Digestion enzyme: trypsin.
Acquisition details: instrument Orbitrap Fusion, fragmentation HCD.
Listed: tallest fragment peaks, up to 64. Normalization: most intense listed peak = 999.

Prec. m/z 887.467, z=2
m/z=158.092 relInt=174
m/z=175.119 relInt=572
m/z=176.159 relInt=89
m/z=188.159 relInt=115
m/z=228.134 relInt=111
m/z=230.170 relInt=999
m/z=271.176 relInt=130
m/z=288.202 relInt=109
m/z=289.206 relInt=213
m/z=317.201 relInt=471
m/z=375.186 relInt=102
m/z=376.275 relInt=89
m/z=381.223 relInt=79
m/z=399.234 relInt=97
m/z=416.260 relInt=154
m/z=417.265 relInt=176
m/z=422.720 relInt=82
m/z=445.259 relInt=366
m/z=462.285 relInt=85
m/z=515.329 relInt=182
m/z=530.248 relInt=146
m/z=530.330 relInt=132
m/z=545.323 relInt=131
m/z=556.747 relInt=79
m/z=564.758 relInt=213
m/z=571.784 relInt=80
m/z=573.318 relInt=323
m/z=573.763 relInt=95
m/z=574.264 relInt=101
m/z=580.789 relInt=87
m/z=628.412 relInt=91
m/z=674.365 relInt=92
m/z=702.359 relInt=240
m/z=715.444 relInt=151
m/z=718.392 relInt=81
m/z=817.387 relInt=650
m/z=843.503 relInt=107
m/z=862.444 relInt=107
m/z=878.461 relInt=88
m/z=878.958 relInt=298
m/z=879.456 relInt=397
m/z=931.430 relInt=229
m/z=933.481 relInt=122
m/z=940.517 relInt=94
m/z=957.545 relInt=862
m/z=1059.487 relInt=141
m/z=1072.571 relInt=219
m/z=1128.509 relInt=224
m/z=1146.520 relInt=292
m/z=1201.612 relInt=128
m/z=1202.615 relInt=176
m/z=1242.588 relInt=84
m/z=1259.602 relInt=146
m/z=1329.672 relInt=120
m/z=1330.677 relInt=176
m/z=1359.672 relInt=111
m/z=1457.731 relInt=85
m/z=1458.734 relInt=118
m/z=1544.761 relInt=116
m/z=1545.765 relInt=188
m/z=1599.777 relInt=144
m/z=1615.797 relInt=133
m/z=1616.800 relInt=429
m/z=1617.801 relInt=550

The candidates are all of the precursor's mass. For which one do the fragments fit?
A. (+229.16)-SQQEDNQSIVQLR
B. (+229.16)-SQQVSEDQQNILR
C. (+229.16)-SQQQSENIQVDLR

Pick A, (+229.16)-SQQEDNQSIVQLR. b and y ions matched: 21 for A, 10 for B and 8 for C.

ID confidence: secure
Peak assignments:
mz,ion
158.09,y1-NH3
175.12,y1
228.13,int VQ
230.17,whole tag
271.18,y2-NH3
288.20,y2
289.21,a1
317.20,b1
399.23,y3-NH3
416.26,y3
417.27,a2
445.26,b2
515.33,y4
545.32,a3
573.32,b3
628.41,y5
674.37,a4
702.36,b4
715.44,y6
817.39,b5
843.50,y7
878.46,p-H2O 2+
878.96,p-NH3 2+
879.46,p-NH3 2+ M+1
931.43,b6
940.52,y8-NH3
957.55,y8
1059.49,b7
1072.57,y9
1128.51,b8-H2O
1146.52,b8
1201.61,y10
1202.62,y10 M+1
1242.59,b9-NH3
1259.60,b9
1329.67,y11
1330.68,y11 M+1
1457.73,y12
1458.73,y12 M+1